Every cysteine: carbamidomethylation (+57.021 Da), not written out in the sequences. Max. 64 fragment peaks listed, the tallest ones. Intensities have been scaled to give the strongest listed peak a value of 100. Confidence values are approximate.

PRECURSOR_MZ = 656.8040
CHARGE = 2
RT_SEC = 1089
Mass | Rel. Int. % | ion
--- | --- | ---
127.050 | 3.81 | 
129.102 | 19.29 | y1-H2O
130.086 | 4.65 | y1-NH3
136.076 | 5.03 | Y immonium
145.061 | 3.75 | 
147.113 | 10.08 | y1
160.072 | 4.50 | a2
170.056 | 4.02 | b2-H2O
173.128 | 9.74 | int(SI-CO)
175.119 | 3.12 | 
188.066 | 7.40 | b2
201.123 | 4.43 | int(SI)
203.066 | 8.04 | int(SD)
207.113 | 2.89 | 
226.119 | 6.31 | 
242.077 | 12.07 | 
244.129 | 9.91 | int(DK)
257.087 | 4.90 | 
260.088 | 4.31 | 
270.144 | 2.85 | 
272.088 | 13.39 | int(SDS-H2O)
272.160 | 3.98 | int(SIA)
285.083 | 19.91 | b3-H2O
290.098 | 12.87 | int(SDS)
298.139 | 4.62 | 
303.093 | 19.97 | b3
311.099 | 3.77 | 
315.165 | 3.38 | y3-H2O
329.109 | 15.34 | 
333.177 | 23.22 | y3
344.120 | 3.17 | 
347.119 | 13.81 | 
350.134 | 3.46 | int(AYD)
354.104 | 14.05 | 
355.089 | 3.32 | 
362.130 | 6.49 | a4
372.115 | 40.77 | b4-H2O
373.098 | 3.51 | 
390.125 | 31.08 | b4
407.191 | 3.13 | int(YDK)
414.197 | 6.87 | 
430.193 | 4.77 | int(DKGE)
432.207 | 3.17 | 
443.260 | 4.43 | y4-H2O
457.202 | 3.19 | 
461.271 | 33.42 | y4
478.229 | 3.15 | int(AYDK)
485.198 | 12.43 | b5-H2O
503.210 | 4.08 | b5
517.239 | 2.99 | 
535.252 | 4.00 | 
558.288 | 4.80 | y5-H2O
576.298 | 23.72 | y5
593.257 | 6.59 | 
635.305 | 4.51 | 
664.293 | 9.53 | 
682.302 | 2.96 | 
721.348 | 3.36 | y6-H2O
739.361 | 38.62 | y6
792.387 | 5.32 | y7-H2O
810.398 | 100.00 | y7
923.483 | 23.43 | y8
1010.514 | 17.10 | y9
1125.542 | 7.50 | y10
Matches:
1) (+43.01)-GSDSIAYDKGEK | 99%
Formula: C54H85N15O23
Precursor error: -0.6 ppm
Protein match: Alpha-adducin (ADD1, P35611)
Order not fixed by the main ion series: G1-S2, G10-E11

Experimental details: The material is from Homo sapiens. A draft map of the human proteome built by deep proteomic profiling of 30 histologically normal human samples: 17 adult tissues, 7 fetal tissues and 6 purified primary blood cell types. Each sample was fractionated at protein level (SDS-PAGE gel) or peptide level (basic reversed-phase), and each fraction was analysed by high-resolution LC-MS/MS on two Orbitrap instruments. Sample conditions: clinical group: histologically normal; time: fetal; material: testis; extract: basic reversed-phase peptide fractionation; method: basic reversed-phase fractionation, LTQ Orbitrap Elite; fraction: 01. The protease here was trypsin. Ion dissociation was performed by HCD.